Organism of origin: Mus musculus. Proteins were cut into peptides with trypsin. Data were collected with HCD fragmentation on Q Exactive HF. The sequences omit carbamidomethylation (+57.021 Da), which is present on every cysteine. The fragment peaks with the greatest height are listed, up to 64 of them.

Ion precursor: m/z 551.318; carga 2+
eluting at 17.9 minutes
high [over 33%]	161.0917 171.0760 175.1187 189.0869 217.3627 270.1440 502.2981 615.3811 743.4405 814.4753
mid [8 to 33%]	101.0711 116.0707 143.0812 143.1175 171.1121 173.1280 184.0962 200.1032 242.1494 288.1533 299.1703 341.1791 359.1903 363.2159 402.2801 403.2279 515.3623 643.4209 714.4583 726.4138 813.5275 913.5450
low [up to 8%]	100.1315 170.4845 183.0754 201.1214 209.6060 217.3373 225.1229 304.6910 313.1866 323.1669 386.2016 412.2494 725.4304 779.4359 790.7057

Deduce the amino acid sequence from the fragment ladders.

The 2+ precursor ion, m/z 551.318, has neutral mass 1100.621 Da.

y ladder as read from the C-terminus, with water plus a proton (19.018) as the base:
y1 175.1187: +156.1009 = R
y ion 403.2279: +228.1092 = maybe D + L/I, or E + V, or M + P; order not shown
y ion 502.2981: +99.0702 = V
y ion 615.3811: +113.0830 = L/I
y ion 743.4405: +128.0594 = Q
y ion 814.4753: +71.0348 = A
y ion 913.5450: +99.0697 = V
The gap from the last y ion to the whole peptide (MH+) is 188.08, which corresponds to maybe S + T; order not shown

b-ion ladder, read starting at the N-terminus, from a single proton (1.007):
b2 189.0869: +188.0796 = maybe G + M, or S + T; order not shown
b3 288.1533: +99.0664 = V
b4 359.1903: +71.0370 = A

Partial sequence: {188.0796}VAQLV{228.1092}R. Any L could be I.

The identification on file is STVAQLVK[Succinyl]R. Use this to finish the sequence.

- ST: calculated 188.080, observed 188.0796
- K[Succinyl]: calculated 228.111, observed 228.1092
Peptide mass: 1100.619 Da (calculated).

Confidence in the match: secure
What each peak is: immonium Q 101.0711; VA-CO internal 143.1175; a2 161.0917; b2-H2O 171.0760; VA internal 171.1121; TV-CO internal 173.1280; y1 175.1187; b2 189.0869; AQ internal 200.1032; TV internal 201.1214; QL internal 242.1494; b3-H2O 270.1440; b3 288.1533; VAQ internal 299.1703; AQL internal 313.1866; b4-H2O 341.1791; b4 359.1903; y2-NH3 386.2016; y2 403.2279; y3 502.2981; y4 615.3811; y5-NH3 726.4138; y5 743.4405; y6 814.4753; y7 913.5450